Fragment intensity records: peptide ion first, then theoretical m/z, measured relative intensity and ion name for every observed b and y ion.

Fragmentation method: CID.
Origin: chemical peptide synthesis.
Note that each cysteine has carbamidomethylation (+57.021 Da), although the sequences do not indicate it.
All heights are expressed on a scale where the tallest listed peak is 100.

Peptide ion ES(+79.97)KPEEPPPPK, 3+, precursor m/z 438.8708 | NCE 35
147.113; 2 y1,
213.075; 1 b3²⁺,
219.639; 3 y4²⁺,
244.166; 7 y2,
268.166; 100 y5²⁺,
332.687; 30 y6²⁺,
341.218; 25 y3,
390.644; 5 b6²⁺,
397.208; 1 y7²⁺,
425.143; 2 b3,
487.697; 2 b8²⁺,
535.324; 50 y5,
536.223; 17 b9²⁺,
584.750; 2 b10²⁺,
593.281; 3 y10²⁺,
664.366; 22 y6

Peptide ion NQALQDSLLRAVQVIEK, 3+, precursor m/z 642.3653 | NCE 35
243.109; 6 b2,
314.146; 5 b3,
427.230; 2 b4,
471.790; 2 y8²⁺,
528.332; 2 y9²⁺,
555.289; 2 b5,
570.312; 2 b10²⁺,
584.874; 1 y10²⁺,
616.366; 3 y5,
628.390; 6 y11²⁺,
685.904; 7 y12²⁺,
715.435; 2 y6,
719.394; 1 b13²⁺,
749.933; 22 y13²⁺,
768.928; 1 b14²⁺,
786.472; 2 y7,
806.475; 36 y14²⁺,
825.470; 1 b15²⁺,
841.994; 100 y15²⁺,
906.023; 1 y16²⁺

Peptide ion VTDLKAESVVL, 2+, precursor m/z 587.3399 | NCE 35
201.123; 2 b2,
231.170; 10 y2,
316.150; 1 b3,
417.271; 4 y4,
429.234; 4 b4,
472.258; 30 b9²⁺,
521.793; 100 b10²⁺,
557.329; 5 b5,
617.350; 1 y6,
628.366; 2 b6,
745.445; 3 y7,
757.409; 11 b7,
844.441; 4 b8,
858.529; 1 y8,
943.509; 54 b9,
973.556; 6 y9,
1042.578; 10 b10

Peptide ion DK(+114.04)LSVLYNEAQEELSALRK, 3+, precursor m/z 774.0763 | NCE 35
358.172; 6 b2,
471.256; 11 b3,
487.335; 1 y4,
558.288; 2 b4,
572.820; 2 y10²⁺,
574.367; 3 y5,
637.341; 1 y11²⁺,
657.357; 5 b5,
687.451; 2 y6,
688.346; 1 b11²⁺,
694.362; 7 y12²⁺,
752.868; 2 b12²⁺,
816.494; 2 y7,
832.436; 35 y14²⁺,
881.970; 22 y15²⁺,
925.486; 42 y16²⁺,
933.504; 2 b7,
945.536; 2 y8,
982.028; 100 y17²⁺,
1073.595; 2 y9,
1087.558; 2 b18²⁺,
1144.632; 1 y10

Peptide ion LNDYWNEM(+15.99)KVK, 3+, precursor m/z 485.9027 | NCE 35
147.113; 4 y1,
228.134; 2 b2,
246.181; 5 y2,
261.159; 2 y4²⁺,
374.276; 4 y3,
382.702; 5 y6²⁺,
557.273; 3 y8²⁺,
605.763; 15 b9²⁺,
614.787; 100 y9²⁺,
655.298; 5 b10²⁺,
671.808; 44 y10²⁺,
692.304; 4 b5,
764.397; 3 y6

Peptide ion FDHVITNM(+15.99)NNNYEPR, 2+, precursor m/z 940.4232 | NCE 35
272.172; 12 y2,
400.162; 29 b3,
401.214; 12 y3,
453.707; 4 y7²⁺,
499.230; 38 b4,
564.278; 8 y4,
584.246; 7 y9²⁺,
612.314; 41 b5,
678.321; 10 y5,
713.362; 16 b6,
740.846; 1 y12²⁺,
792.363; 12 y6,
809.376; 55 y13²⁺,
827.405; 8 b7,
866.889; 3 y14²⁺,
906.406; 19 y7,
974.440; 8 b8,
1053.442; 17 y8,
1088.483; 5 b9,
1167.485; 41 y9,
1202.526; 7 b10,
1268.532; 100 y10,
1316.569; 6 b11,
1381.616; 81 y11,
1479.632; 15 b12,
1480.685; 22 y12,
1608.675; 31 b13,
1705.728; 1 b14

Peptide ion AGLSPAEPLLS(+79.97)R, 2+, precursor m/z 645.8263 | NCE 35
242.150; 9 b3,
329.182; 42 b4,
342.117; 7 y2,
426.235; 3 b5,
433.213; 48 y7²⁺,
455.201; 7 y3,
481.739; 53 y8²⁺,
497.272; 8 b6,
525.255; 40 y9²⁺,
568.285; 22 y4,
581.797; 19 y10²⁺,
610.308; 9 y11²⁺,
626.314; 55 b7,
665.338; 60 y5,
723.367; 1 b8,
794.381; 8 y6,
836.451; 4 b9,
865.418; 32 y7,
949.535; 9 b10,
962.471; 100 y8,
1049.503; 10 y9,
1116.534; 4 b11,
1162.587; 2 y10

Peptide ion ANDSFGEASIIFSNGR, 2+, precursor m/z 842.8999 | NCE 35
346.183; 3 y3,
388.146; 2 b4,
433.215; 22 y4,
535.215; 5 b5,
575.796; 2 y11²⁺,
580.284; 71 y5,
592.236; 2 b6,
649.330; 2 y12²⁺,
692.846; 3 y13²⁺,
693.368; 100 y6,
721.279; 11 b7,
750.360; 3 y14²⁺,
792.316; 12 b8,
806.452; 22 y7,
807.381; 11 y15²⁺,
879.348; 8 b9,
893.484; 37 y8,
964.521; 41 y9,
992.432; 31 b10,
1093.564; 9 y10,
1105.516; 27 b11,
1150.585; 35 y11,
1252.584; 13 b12,
1297.654; 9 y12,
1339.616; 2 b13,
1384.686; 3 y13,
1453.659; 2 b14

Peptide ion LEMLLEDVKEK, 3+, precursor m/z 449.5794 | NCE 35
243.134; 27 b2,
252.163; 5 y4²⁺,
309.676; 2 y5²⁺,
374.174; 4 b3,
404.250; 1 y3,
430.740; 8 y7²⁺,
487.258; 18 b4,
503.319; 2 y4,
552.802; 100 y9²⁺,
600.343; 2 b5,
617.323; 30 y10²⁺,
618.346; 7 y5,
747.388; 3 y6,
844.412; 1 b7,
860.472; 3 y7

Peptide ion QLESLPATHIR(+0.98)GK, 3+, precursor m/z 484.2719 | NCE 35
204.134; 3 y2,
242.150; 2 b2,
306.185; 1 y5²⁺,
356.709; 3 y6²⁺,
361.219; 3 y3,
371.193; 2 b3,
392.227; 3 y7²⁺,
440.754; 100 y8²⁺,
458.225; 17 b4,
474.303; 7 y4,
497.296; 18 y9²⁺,
540.812; 54 y10²⁺,
605.333; 30 y11²⁺,
611.362; 3 y5,
624.341; 1 b11²⁺,
652.852; 2 b12²⁺,
661.875; 3 y12²⁺,
712.410; 1 y6

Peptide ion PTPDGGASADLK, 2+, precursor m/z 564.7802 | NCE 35
199.108; 14 b2,
260.197; 4 y2,
411.187; 3 b4,
465.730; 100 y10²⁺,
516.254; 10 y11²⁺,
533.293; 4 y5,
661.352; 2 y7,
718.373; 9 y8,
833.400; 3 y9,
869.364; 6 b10,
930.453; 84 y10,
982.448; 2 b11,
1031.500; 1 y11

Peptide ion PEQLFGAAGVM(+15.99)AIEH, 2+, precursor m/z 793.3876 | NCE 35
227.103; 2 b2,
285.119; 4 y2,
355.161; 32 b3,
398.203; 3 y3,
457.724; 1 y9²⁺,
468.245; 19 b4,
469.241; 11 y4,
559.769; 4 y11²⁺,
615.314; 28 b5,
616.276; 25 y5,
672.335; 6 b6,
680.340; 11 y13²⁺,
715.344; 15 y6,
743.372; 27 b7,
744.861; 10 y14²⁺,
772.366; 65 y7,
814.409; 24 b8,
843.403; 51 y8,
871.431; 7 b9,
914.440; 23 y9,
970.499; 14 b10,
971.461; 100 y10,
1117.535; 5 b11,
1118.530; 59 y11,
1188.572; 4 b12,
1231.614; 16 y12,
1301.656; 7 b13,
1359.673; 3 y13,
1430.698; 8 b14

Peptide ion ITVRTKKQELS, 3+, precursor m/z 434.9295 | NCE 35
215.139; 8 b2,
219.134; 4 y2,
350.229; 2 b6²⁺,
366.716; 2 y6²⁺,
414.277; 13 b7²⁺,
417.240; 11 y7²⁺,
470.309; 2 b4,
476.235; 3 y4,
478.306; 3 b8²⁺,
495.291; 4 y8²⁺,
542.827; 46 b9²⁺,
544.825; 50 y9²⁺,
571.356; 12 b5,
595.349; 70 y10²⁺,
599.369; 100 b10²⁺,
604.330; 4 y5,
699.451; 2 b6